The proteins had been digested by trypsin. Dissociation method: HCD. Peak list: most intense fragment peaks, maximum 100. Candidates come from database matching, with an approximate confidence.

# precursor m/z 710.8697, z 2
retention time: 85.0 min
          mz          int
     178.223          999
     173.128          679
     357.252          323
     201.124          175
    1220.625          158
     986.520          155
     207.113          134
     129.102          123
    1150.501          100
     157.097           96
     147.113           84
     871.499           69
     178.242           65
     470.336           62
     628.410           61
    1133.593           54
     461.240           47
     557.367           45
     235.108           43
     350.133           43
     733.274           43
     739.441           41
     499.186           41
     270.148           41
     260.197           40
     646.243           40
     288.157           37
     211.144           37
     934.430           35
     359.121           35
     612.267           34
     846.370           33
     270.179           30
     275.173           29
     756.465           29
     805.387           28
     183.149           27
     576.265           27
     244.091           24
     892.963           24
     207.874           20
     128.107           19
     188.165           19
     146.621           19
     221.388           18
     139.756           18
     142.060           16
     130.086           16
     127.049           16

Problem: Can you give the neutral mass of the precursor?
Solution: 1419.725 Da = 2 × (m/z − 1.00728).

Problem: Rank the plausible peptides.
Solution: {"SISFDDQASLPLK": "99%"}

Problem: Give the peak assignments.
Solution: 173.128 a2; 357.252 y3; 201.124 b2; 1220.625 y11; 986.520 y9; 207.113 int. SF-CO; 129.102 y1-H2O; 147.113 y1; 871.499 y8; 470.336 y4; 628.410 y6; 1133.593 y10; 557.367 y5; 235.108 int. SF; 739.441 y7-NH3; 270.148 b3-H2O; 260.197 y2; 288.157 b3; 211.144 int. LP; 359.121 int. DDQ; 846.370 b8-H2O; 756.465 y7; 183.149 int. LP-CO; 130.086 y1-NH3

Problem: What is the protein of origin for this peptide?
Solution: Putative rRNA methyltransferase (AT9943_LOCUS16665, A0A7G2F2G4), residues 275 to 287 (shared; other genes: 6).